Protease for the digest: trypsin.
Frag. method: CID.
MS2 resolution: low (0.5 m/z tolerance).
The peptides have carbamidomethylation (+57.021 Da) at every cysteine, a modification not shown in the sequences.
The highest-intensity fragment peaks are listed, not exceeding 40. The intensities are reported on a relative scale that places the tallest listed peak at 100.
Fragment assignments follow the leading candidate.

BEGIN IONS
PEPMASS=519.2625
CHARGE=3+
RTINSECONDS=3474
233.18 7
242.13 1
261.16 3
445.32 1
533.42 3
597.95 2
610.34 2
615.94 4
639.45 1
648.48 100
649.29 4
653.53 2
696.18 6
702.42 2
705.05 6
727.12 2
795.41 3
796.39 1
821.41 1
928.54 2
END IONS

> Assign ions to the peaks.
  233.18 a2
  261.16 b2
  445.32 y4
  533.42 y10²⁺
  597.95 y11²⁺
  648.48 y12²⁺
  702.42 y7
  705.05 y13²⁺
  928.54 y9

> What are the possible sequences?
FITEHPEAADAVQK
Probability correct: 99%
Close rivals: none

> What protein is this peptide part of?
ABC transporter, membrane spanning protein (appC, Q6ML29, Bdellovibrio bacteriovorus), residues 102 to 115.

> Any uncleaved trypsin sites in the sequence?
No site was missed.

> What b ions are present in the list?
b2.